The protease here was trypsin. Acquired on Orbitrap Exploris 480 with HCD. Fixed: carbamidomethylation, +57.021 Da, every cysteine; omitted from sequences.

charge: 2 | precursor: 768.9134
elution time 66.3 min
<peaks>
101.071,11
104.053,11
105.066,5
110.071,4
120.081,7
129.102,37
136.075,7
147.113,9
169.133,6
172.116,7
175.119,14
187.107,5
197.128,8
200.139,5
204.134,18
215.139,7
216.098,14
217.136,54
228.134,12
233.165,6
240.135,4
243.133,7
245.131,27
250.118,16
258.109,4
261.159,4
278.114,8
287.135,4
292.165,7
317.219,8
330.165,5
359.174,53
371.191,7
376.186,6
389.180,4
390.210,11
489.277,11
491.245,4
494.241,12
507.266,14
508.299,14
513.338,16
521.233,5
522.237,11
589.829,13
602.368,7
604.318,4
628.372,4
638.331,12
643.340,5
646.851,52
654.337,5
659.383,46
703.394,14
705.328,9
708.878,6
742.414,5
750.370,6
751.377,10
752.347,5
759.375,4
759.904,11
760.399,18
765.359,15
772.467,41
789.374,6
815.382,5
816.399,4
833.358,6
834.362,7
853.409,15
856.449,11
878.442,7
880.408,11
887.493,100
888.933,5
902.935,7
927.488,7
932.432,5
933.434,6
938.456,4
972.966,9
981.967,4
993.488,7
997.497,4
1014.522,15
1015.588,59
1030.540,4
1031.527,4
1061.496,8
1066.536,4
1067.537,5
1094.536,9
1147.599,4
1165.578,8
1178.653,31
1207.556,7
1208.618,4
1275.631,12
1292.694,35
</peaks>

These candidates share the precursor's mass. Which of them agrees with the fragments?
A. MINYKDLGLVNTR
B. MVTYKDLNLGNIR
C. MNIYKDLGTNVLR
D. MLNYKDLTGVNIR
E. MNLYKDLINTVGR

Selected: A, MINYKDLGLVNTR. The matched b and y ions number 19 for A, 2 for B, 14 for C, 16 for D and 13 for E.

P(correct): 0.99
Fragment annotation:
imm(M) 104.053
imm(Y) 136.075
y1 175.119
internal IN-CO 200.139
a2 217.136
internal IN 228.134
b2 245.131
internal NY-CO 250.118
internal NY 278.114
internal YK 292.165
b3 359.174
y3 390.210
y4 489.277
a4 494.241
y9^2+ 508.299
internal NYKD 521.233
b4 522.237
y10^2+ 589.829
y5 602.368
y11^2+ 646.851
y6 659.383
y12^2+ 703.394
precursor-H2O^2+ 759.904
precursor-NH3^2+ 760.399
b6 765.359
y7 772.467
b7 878.442
y8 887.493
y9 1015.588
b9-H2O 1030.540
b9-NH3 1031.527
y10 1178.653
y11 1292.694
Likely interfering peptide: SQAEKVGDNYDKIEQVASVSANNDPVIGK (4+), giving y1 147.113, y2 204.134, b2 216.098, b3 287.135, y3 317.219, y5 513.338, b6 643.340, y8 856.449, y9 927.488, y10 1014.522